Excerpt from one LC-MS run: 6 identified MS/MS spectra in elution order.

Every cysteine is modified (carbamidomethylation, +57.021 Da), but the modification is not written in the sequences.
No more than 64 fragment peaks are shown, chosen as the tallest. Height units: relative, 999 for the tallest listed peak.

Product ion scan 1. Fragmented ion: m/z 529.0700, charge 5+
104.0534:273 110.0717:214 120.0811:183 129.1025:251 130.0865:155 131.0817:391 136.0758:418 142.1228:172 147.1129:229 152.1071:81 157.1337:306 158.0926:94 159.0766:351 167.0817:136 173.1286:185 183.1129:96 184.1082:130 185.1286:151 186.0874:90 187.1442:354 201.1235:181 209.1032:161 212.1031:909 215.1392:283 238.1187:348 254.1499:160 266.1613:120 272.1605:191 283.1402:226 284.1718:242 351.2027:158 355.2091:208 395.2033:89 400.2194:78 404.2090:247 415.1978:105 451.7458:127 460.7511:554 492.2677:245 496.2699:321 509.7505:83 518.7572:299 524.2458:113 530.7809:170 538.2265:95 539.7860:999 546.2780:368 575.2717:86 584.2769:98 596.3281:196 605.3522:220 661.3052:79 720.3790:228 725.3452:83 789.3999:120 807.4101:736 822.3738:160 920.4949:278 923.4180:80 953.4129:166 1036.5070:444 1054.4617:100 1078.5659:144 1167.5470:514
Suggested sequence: LTNAVAHVDDMPNALSALSDLHAHK isolated at M+1 [90%]
Chemical formula: C113H182N34O37S; Calculated monoisotopic mass: 2639.3126 Da; Matched intensity: 82%; Order taken from the database: L1-T2, N3-A4, V5-D10, P12-A14
Explained peaks:
104.0534 273 Imm-M
110.0717 214 Imm-H
120.0811 183 unknown
129.1025 251 y1-18
130.0865 155 y1-17
131.0817 391 int(SA-28)
136.0758 418 unknown
142.1228 172 unknown
147.1129 229 y1
152.1071 81 unknown
157.1337 306 int(AL-28)
158.0926 94 int(NA-28)
159.0766 351 int(SA)
167.0817 136 unknown
173.1286 185 int(LS-28)
183.1129 96 int(LS-18)
184.1082 130 int(PN-28)
185.1286 151 int(AL)
186.0874 90 int(NA)
187.1442 354 a2
201.1235 181 int(LS)
209.1032 161 int(AH)
212.1031 909 int(PN)
215.1392 283 b2
238.1187 348 unknown
254.1499 160 int(ALS-18)
266.1613 120 y2-18
272.1605 191 int(ALS)
283.1402 226 int(PNA)
284.1718 242 y2
351.2027 158 unknown
355.2091 208 y3
395.2033 89 y7-18^2
400.2194 78 b4
404.2090 247 y7^2
415.1978 105 unknown
451.7458 127 y8-18^2
460.7511 554 y8^2
492.2677 245 y4
496.2699 321 y9^2
509.7505 83 b10-18^2
518.7572 299 b10^2
524.2458 113 unknown
530.7809 170 y10-18^2
538.2265 95 unknown
539.7860 999 y10^2
546.2780 368 unknown
575.2717 86 b11-18^2
584.2769 98 b11^2
596.3281 196 y11^2
605.3522 220 y5
661.3052 79 unknown
720.3790 228 y6
725.3452 83 b14^2
789.3999 120 y7-18
807.4101 736 y7
822.3738 160 unknown
920.4949 278 y8
923.4180 80 unknown
953.4129 166 unknown
1036.5070 444 b10
1054.4617 100 unknown
1078.5659 144 y10
1167.5470 514 b11

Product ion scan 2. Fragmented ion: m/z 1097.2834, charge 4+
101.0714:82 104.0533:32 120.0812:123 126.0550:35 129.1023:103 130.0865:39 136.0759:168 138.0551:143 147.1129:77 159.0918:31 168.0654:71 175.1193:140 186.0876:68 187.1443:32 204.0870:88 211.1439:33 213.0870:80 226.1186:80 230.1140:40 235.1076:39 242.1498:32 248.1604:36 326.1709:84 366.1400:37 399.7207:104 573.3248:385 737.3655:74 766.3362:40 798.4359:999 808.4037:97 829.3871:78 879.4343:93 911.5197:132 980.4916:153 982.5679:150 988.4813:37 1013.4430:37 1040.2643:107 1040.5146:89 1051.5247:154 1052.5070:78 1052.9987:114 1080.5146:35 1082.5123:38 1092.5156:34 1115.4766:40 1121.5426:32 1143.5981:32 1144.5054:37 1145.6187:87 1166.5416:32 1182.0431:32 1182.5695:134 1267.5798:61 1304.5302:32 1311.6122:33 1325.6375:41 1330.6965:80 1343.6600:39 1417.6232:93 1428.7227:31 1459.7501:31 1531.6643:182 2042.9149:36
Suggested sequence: SASFPHTTPSMCLNPDLEGPPLEAYTIQGQYAIPQPDLTK isolated at M+1 [85%]
Chemical formula: C195H298N48O63S2; Calculated monoisotopic mass: 4384.1032 Da; Matched intensity: 58%; Order taken from the database: S1-T8, P9-M11, P15-Q28, G29-Q30, Y31-A32, P34-Q35, P36-L38
Explained peaks:
101.0714 82 Imm-Q
104.0533 32 Imm-M
120.0812 123 Imm-F
126.0550 35 unknown
129.1023 103 y1-18
130.0865 39 y1-17
136.0759 168 Imm-Y
138.0551 143 unknown
147.1129 77 y1
159.0918 31 unknown
168.0654 71 unknown
175.1193 140 unknown
186.0876 68 int(QG)
187.1443 32 unknown
204.0870 88 unknown
211.1439 33 int(PL)
213.0870 80 int(PD)
226.1186 80 int(PQ)
230.1140 40 unknown
235.1076 39 int(SF)
242.1498 32 int(IQ)
248.1604 36 y2
326.1709 84 int(PDL)
366.1400 37 unknown
399.7207 104 y7^2
573.3248 385 y5
737.3655 74 unknown
766.3362 40 b14^2
798.4359 999 y7
808.4037 97 unknown
829.3871 78 b8
879.4343 93 unknown
911.5197 132 y8
980.4916 153 unknown
982.5679 150 unknown
988.4813 37 unknown
1013.4430 37 b19-17^2
1040.2643 107 unknown
1040.5146 89 unknown
1051.5247 154 unknown
1052.5070 78 unknown
1052.9987 114 unknown
1080.5146 35 unknown
1082.5123 38 unknown
1092.5156 34 unknown
1115.4766 40 unknown
1121.5426 32 unknown
1143.5981 32 unknown
1144.5054 37 b11
1145.6187 87 y10
1166.5416 32 b22-18^2
1182.0431 32 unknown
1182.5695 134 unknown
1267.5798 61 unknown
1304.5302 32 b12
1311.6122 33 unknown
1325.6375 41 unknown
1330.6965 80 y12
1343.6600 39 unknown
1417.6232 93 b13
1428.7227 31 unknown
1459.7501 31 unknown
1531.6643 182 b14
2042.9149 36 unknown

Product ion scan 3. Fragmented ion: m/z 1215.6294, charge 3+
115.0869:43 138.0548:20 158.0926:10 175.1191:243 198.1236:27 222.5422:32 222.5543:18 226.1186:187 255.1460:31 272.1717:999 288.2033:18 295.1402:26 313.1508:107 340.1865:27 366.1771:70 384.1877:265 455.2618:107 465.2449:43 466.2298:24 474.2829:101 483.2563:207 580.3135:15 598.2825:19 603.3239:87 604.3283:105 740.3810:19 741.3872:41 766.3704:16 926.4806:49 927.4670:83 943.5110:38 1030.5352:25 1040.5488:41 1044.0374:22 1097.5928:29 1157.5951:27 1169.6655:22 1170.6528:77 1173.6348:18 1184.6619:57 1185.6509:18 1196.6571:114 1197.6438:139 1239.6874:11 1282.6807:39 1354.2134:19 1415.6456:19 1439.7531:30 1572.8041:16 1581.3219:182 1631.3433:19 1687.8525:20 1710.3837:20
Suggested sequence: PQSAVPADTAAAPEVGPVLRPLYMDVQATTPLDPR isolated at M+1 [90%]
Chemical formula: C161H259N43O51S; Calculated monoisotopic mass: 3642.8716 Da; Matched intensity: 66%; Order taken from the database: P1-Q2, A7-D8, T9-A12, P13-D25, V26-P31, L32-D33
Explained peaks:
115.0869 43 unknown
138.0548 20 unknown
158.0926 10 y1-17
175.1191 243 y1
198.1236 27 a2
222.5422 32 unknown
222.5543 18 unknown
226.1186 187 b2
255.1460 31 y2-17
272.1717 999 y2
288.2033 18 unknown
295.1402 26 b3-18
313.1508 107 b3
340.1865 27 unknown
366.1771 70 b4-18
384.1877 265 b4
455.2618 107 a5
465.2449 43 b5-18
466.2298 24 b5-17
474.2829 101 unknown
483.2563 207 b5
580.3135 15 b6
598.2825 19 unknown
603.3239 87 unknown
604.3283 105 unknown
740.3810 19 unknown
741.3872 41 unknown
766.3704 16 b8
926.4806 49 unknown
927.4670 83 unknown
943.5110 38 unknown
1030.5352 25 unknown
1040.5488 41 unknown
1044.0374 22 unknown
1097.5928 29 y10
1157.5951 27 unknown
1169.6655 22 unknown
1170.6528 77 unknown
1173.6348 18 unknown
1184.6619 57 unknown
1185.6509 18 unknown
1196.6571 114 unknown
1197.6438 139 unknown
1239.6874 11 unknown
1282.6807 39 y23^2
1354.2134 19 unknown
1415.6456 19 unknown
1439.7531 30 y27^2
1572.8041 16 b31^2
1581.3219 182 y30^2
1631.3433 19 unknown
1687.8525 20 unknown
1710.3837 20 unknown

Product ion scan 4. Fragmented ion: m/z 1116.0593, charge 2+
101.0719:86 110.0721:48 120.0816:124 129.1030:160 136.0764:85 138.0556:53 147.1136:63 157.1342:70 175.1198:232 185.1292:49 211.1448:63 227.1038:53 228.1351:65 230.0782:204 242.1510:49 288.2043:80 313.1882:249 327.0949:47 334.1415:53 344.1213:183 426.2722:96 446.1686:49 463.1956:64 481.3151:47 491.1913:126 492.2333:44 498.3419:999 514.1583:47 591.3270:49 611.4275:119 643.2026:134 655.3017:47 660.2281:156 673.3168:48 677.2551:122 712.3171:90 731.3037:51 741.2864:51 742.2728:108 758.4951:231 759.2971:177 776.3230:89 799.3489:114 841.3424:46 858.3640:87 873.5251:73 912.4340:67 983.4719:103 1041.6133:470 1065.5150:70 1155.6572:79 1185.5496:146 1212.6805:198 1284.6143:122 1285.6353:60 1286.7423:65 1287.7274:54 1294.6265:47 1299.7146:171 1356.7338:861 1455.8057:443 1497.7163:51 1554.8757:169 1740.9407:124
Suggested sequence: NN[Deamidated]NFGEVVGSGNPADFIPILR [85%]; alternatively N[Deamidated]NNFGEVVGSGNPADFIPILR [15%]
Localization is not certain.
Chemical formula: C99H151N27O32; Calculated monoisotopic mass: 2230.1018 Da; Mass error: +1.0 ppm; Matched intensity: 67%; Order taken from the database: N1-N2, G5-E6, P13-A14, P18-I19
Explained peaks (first sequence):
101.0719 86 unknown
110.0721 48 unknown
120.0816 124 Imm-F
129.1030 160 unknown
136.0764 85 unknown
138.0556 53 unknown
147.1136 63 unknown
157.1342 70 unknown
175.1198 232 y1
185.1292 49 unknown
211.1448 63 int(IP)
227.1038 53 unknown
228.1351 65 unknown
230.0782 204 b2
242.1510 49 unknown
288.2043 80 y2
313.1882 249 unknown
327.0949 47 b3-17
334.1415 53 int(FGE)
344.1213 183 b3
426.2722 96 unknown
446.1686 49 unknown
463.1956 64 a4
481.3151 47 y4-17
491.1913 126 b4
492.2333 44 unknown
498.3419 999 y4
514.1583 47 unknown
591.3270 49 unknown
611.4275 119 y5
643.2026 134 unknown
655.3017 47 unknown
660.2281 156 b6-17
673.3168 48 unknown
677.2551 122 b6
712.3171 90 unknown
731.3037 51 unknown
741.2864 51 unknown
742.2728 108 unknown
758.4951 231 y6
759.2971 177 b7-17
776.3230 89 b7
799.3489 114 unknown
841.3424 46 unknown
858.3640 87 b8-17
873.5251 73 y7
912.4340 67 unknown
983.4719 103 unknown
1041.6133 470 y9
1065.5150 70 unknown
1155.6572 79 y10
1185.5496 146 unknown
1212.6805 198 y11
1284.6143 122 unknown
1285.6353 60 unknown
1286.7423 65 unknown
1287.7274 54 unknown
1294.6265 47 unknown
1299.7146 171 y12
1356.7338 861 y13
1455.8057 443 y14
1497.7163 51 unknown
1554.8757 169 y15
1740.9407 124 y17

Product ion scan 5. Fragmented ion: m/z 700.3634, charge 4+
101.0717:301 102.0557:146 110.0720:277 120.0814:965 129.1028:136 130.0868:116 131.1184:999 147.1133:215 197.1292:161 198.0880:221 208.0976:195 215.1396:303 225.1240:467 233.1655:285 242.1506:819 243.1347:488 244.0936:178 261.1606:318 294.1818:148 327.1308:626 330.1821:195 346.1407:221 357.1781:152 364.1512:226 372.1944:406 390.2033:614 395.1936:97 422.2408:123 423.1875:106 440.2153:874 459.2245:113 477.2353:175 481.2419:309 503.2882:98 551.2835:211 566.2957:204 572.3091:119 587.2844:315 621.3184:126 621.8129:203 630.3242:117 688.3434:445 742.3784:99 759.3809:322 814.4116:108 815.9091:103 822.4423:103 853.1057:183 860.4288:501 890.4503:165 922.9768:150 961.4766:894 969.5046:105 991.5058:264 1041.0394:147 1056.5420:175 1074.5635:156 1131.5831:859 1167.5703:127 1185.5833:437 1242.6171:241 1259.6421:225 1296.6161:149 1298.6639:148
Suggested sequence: LQDTFIVHTIEEIQGLTTAHEQFK [99%]
Chemical formula: C126H196N32O40; Calculated monoisotopic mass: 2797.4287 Da; Mass error: -1.5 ppm; Matched intensity: 72%; Order taken from the database: L1-Q2, T4-I6, T9-I10, E11-I13
Explained peaks:
101.0717 301 Imm-Q
102.0557 146 Imm-E
110.0720 277 Imm-H
120.0814 965 Imm-F
129.1028 136 y1-18
130.0868 116 y1-17
131.1184 999 unknown
147.1133 215 y1
197.1292 161 int(TI-18)
198.0880 221 unknown
208.0976 195 unknown
215.1396 303 int(TI)
225.1240 467 b2-17
233.1655 285 int(FI-28)
242.1506 819 b2
243.1347 488 int(IE)
244.0936 178 int(QD)
261.1606 318 int(FI)
294.1818 148 y2
327.1308 626 unknown
330.1821 195 unknown
346.1407 221 int(DTF-18)
357.1781 152 b3
364.1512 226 int(DTF)
372.1944 406 unknown
390.2033 614 unknown
395.1936 97 unknown
422.2408 123 y3
423.1875 106 unknown
440.2153 874 b4-18
459.2245 113 unknown
477.2353 175 int(DTFI)
481.2419 309 y8^2
503.2882 98 unknown
551.2835 211 y4
566.2957 204 y10^2
572.3091 119 unknown
587.2844 315 b5-18
621.3184 126 y11-18^2
621.8129 203 y11-17^2
630.3242 117 y11^2
688.3434 445 y5
742.3784 99 y13-18^2
759.3809 322 y6
814.4116 108 unknown
815.9091 103 y14^2
822.4423 103 unknown
853.1057 183 y22^3
860.4288 501 y7
890.4503 165 unknown
922.9768 150 y16^2
961.4766 894 y8
969.5046 105 unknown
991.5058 264 y17^2
1041.0394 147 y18^2
1056.5420 175 y9-18
1074.5635 156 y9
1131.5831 859 y10
1167.5703 127 unknown
1185.5833 437 unknown
1242.6171 241 y11-17
1259.6421 225 y11
1296.6161 149 unknown
1298.6639 148 unknown

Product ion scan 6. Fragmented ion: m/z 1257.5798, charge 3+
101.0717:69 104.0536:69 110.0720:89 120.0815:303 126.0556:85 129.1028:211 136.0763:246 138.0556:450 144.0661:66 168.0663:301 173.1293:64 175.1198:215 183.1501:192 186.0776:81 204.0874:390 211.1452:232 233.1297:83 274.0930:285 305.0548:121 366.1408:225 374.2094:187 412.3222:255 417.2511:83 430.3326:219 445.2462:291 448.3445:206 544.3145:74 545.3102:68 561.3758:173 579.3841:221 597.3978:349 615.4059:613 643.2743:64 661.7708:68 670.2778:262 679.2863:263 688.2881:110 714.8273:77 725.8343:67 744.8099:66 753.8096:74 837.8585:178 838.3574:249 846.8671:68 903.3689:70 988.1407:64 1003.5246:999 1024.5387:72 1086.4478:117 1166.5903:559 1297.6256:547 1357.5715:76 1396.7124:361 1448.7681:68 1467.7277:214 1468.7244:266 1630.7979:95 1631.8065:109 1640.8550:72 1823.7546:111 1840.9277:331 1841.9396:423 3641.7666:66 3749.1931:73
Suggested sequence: TMEEMKNEAETTSMVSMPLYAVMYPVFNELER [90%]
Chemical formula: C163H256N38O54S5; Calculated monoisotopic mass: 3769.7058 Da; Mass error: +3.1 ppm; Matched intensity: 42%; Order taken from the database: T1-M17, P18-L19, P25-E29, L30-E31
Explained peaks:
101.0717 69 unknown
104.0536 69 Imm-M
110.0720 89 unknown
120.0815 303 Imm-F
126.0556 85 unknown
129.1028 211 unknown
136.0763 246 Imm-Y
138.0556 450 unknown
144.0661 66 unknown
168.0663 301 unknown
173.1293 64 unknown
175.1198 215 y1
183.1501 192 unknown
186.0776 81 unknown
204.0874 390 unknown
211.1452 232 unknown
233.1297 83 unknown
274.0930 285 unknown
305.0548 121 unknown
366.1408 225 unknown
374.2094 187 int(PLY)
412.3222 255 unknown
417.2511 83 y3
430.3326 219 unknown
445.2462 291 int(PLYA)
448.3445 206 unknown
544.3145 74 int(PLYAV)
545.3102 68 unknown
561.3758 173 unknown
579.3841 221 unknown
597.3978 349 unknown
615.4059 613 unknown
643.2743 64 unknown
661.7708 68 unknown
670.2778 262 unknown
679.2863 263 unknown
688.2881 110 unknown
714.8273 77 unknown
725.8343 67 unknown
744.8099 66 unknown
753.8096 74 unknown
837.8585 178 unknown
838.3574 249 unknown
846.8671 68 unknown
903.3689 70 unknown
988.1407 64 unknown
1003.5246 999 y8
1024.5387 72 unknown
1086.4478 117 unknown
1166.5903 559 y9
1297.6256 547 y10
1357.5715 76 unknown
1396.7124 361 y11
1448.7681 68 unknown
1467.7277 214 y12
1468.7244 266 y12 isotope
1630.7979 95 y13
1631.8065 109 y13 isotope
1640.8550 72 unknown
1823.7546 111 unknown
1840.9277 331 y15
1841.9396 423 y15 isotope
3641.7666 66 unknown
3749.1931 73 unknown

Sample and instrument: The sample was obtained from Homo sapiens. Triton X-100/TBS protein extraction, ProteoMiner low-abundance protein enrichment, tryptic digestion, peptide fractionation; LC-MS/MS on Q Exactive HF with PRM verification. Experimental condition: material: bladder tissue; method: LC-MS/MS, Q Exactive HF. Precursor fragmentation: HCD.